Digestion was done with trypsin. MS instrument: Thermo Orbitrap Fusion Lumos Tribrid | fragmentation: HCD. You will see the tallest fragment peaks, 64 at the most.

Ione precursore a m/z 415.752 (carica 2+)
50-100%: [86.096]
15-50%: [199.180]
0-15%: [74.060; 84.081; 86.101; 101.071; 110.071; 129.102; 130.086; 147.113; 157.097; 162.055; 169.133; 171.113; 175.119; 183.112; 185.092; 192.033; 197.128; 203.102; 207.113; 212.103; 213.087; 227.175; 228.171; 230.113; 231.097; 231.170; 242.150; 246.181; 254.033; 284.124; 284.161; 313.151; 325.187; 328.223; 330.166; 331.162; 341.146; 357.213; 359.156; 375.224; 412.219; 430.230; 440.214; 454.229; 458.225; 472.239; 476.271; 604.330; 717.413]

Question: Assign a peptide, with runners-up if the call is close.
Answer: ILGATEVK
ID confidence: confident

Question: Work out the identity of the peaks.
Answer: T immonium at 74.060; K-NH3 immonium at 84.081; L/I immonium at 86.096; y_1-H2O at 129.102; y_1-NH3 at 130.086; y_1 at 147.113; internal-LG at 171.113; a_2 at 199.180; internal-TE-CO at 203.102; internal-GAT-H2O at 212.103; internal-TE-H2O at 213.087; b_2 at 227.175; y_2-H2O at 228.171; internal-GAT at 230.113; internal-TE at 231.097; internal-LGA at 242.150; y_2 at 246.181; internal-TEV at 330.166; y_3-H2O at 357.213; internal-GATE at 359.156; y_3 at 375.224; y_4 at 476.271; y_6 at 604.330; y_7 at 717.413

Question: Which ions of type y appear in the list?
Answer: y1, y2, y3, y4, y6 and y7.

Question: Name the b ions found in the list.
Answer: b2.